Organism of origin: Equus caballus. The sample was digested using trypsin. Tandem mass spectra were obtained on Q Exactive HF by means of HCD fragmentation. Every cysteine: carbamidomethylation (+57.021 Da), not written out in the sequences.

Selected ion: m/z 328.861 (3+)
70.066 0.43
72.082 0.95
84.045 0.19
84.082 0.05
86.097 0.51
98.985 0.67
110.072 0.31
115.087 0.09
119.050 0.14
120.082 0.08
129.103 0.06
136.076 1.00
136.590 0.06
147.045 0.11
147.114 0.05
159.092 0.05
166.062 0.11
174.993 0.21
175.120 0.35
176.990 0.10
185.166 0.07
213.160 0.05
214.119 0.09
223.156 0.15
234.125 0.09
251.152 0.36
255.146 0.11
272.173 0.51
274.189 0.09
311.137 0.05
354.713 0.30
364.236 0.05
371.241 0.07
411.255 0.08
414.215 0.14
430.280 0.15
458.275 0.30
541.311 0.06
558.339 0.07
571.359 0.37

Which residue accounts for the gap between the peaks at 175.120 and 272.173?
Gap: 97.053 | Match: proline (P) | Residue mass: 97.053

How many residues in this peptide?
Residue count: 8.

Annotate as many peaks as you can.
[(175.120, "y1 +R"), (272.173, "y2 +P"), (136.590, "y2++"), (371.241, "y3 +V"), (458.275, "y4 +S"), (571.359, "y5 +L"), (354.713, "y6++ +H"), (411.255, "y7++ +L"), (414.215, "b3 +YLH"), (255.146, "y2-NH3"), (223.156, "int. LH-CO"), (251.152, "int. LH"), (364.236, "int. LHL"), (70.066, "Imm-P"), (72.082, "Imm-V"), (86.097, "Imm-L/I"), (110.072, "Imm-H"), (136.076, "Imm-Y")]

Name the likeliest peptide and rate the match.
YLHLSVPR (prob. 99%)

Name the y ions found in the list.
y1, y2, y3, y4, y5, y6 and y7.

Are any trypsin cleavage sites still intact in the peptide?
None.

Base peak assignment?
The peak at m/z 136.076 is Imm-Y: the immonium ion of tyrosine.

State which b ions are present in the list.
b3.